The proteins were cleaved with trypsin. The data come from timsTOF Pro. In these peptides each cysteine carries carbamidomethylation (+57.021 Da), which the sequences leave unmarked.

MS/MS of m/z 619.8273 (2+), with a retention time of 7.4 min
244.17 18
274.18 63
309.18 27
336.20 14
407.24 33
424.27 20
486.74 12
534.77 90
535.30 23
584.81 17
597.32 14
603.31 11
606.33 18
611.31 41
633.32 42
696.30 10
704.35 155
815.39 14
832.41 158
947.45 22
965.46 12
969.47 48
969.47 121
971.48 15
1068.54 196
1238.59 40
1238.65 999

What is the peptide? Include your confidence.
#1 AVVHQAETEVR	secure, 99%

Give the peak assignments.
274.18 (y2), 633.32 (y5), 704.35 (y6), 832.41 (y7), 969.47 (y8), 1068.54 (y9), 534.77 (y9^2), 407.24 (b4), 535.30 (b5), 606.33 (b6), 965.46 (b9), 815.39 (y7-NH3), 947.45 (b9-H2O), 611.31 (p-NH3^2), 1238.65 (p), 336.20 (int. VVH)

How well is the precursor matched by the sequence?
The theoretical value, m/z 619.8280, yields a relative error of -1.2 ppm.

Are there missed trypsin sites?
No missed cleavages.